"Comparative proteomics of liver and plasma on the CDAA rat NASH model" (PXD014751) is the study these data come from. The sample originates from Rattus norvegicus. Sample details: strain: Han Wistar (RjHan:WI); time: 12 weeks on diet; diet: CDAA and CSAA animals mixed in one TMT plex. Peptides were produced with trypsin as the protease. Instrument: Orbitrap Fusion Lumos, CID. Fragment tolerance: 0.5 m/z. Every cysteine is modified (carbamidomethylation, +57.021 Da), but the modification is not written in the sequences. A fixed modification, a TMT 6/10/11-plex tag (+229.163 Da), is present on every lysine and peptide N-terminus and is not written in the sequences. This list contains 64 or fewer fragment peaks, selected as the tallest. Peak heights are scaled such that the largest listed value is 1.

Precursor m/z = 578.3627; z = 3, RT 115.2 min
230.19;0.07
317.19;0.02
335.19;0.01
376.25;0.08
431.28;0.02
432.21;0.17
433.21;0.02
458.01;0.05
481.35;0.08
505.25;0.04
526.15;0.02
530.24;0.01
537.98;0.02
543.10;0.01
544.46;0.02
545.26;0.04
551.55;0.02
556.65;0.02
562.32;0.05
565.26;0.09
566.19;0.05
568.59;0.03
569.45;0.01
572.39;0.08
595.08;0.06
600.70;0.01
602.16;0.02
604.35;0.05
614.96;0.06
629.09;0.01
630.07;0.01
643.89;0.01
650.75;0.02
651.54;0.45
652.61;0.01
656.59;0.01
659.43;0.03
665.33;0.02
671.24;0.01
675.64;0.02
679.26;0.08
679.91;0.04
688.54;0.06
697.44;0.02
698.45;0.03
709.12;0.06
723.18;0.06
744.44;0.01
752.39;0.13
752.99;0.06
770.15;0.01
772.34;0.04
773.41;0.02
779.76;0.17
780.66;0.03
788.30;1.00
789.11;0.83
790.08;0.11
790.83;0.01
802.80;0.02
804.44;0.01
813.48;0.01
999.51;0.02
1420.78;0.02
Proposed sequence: SDLGGIKVEK
Probability correct: 99%
Molecular formula: C69[13C]12H140N15[15N]3O22 | Error: -2.3 ppm | From protein: Cathepsin D (Ctsd, P24268) | Position in protein: 162-171 | Species: Rattus norvegicus | Precursor neutral mass: 1732.066 Da
Assigned peaks: {"y1": 376.25, "b2": 432.21, "b2 isotope": 433.21, "y4^2+": 481.35, "y2": 505.25, "y5^2+": 537.98, "b3": 545.26, "b7^2+": 565.26, "precursor-H2O^3+": 572.39, "y7^2+": 595.08, "y3": 604.35, "b8^2+": 614.96, "y8^2+": 651.54, "b5": 659.43, "b9^2+": 679.26, "y9^2+": 709.12, "b6": 772.34, "b6 isotope": 773.41}